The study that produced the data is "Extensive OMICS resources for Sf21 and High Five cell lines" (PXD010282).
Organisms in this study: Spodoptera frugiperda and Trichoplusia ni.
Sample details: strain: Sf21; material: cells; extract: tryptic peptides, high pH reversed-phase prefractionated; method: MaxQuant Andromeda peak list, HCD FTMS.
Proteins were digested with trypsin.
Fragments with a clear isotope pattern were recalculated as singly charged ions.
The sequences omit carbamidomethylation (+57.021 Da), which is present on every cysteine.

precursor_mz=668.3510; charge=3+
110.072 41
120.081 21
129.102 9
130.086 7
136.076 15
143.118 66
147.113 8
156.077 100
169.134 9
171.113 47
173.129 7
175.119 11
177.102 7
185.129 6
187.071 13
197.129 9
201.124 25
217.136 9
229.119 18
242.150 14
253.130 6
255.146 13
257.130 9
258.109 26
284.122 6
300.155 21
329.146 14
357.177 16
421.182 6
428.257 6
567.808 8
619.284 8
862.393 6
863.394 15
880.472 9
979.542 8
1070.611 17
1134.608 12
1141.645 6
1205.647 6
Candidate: GLADLADAAAPARPPTM(ox)LVH - 0.80; else anything else - 0.20
Observed mass: 2002.031 Da
Assignments:
110.072 41 imm H
120.081 21 unassigned
129.102 9 unassigned
130.086 7 unassigned
136.076 15 unassigned
143.118 66 a2
147.113 8 unassigned
156.077 100 y1
169.134 9 unassigned
171.113 47 b2
173.129 7 unassigned
175.119 11 unassigned
177.102 7 unassigned
185.129 6 LA internal
187.071 13 AD internal
197.129 9 unassigned
201.124 25 DL-CO internal
217.136 9 unassigned
229.119 18 DL internal
242.150 14 b3
253.130 6 unassigned
255.146 13 y2
257.130 9 unassigned
258.109 26 ADA internal
284.122 6 unassigned
300.155 21 LAD internal
329.146 14 ADAA internal
357.177 16 b4
421.182 6 unassigned
428.257 6 unassigned
567.808 8 y10^2
619.284 8 unassigned
862.393 6 unassigned
863.394 15 unassigned
880.472 9 unassigned
979.542 8 unassigned
1070.611 17 y10-CH4SO
1134.608 12 y10
1141.645 6 y11-CH4SO
1205.647 6 y11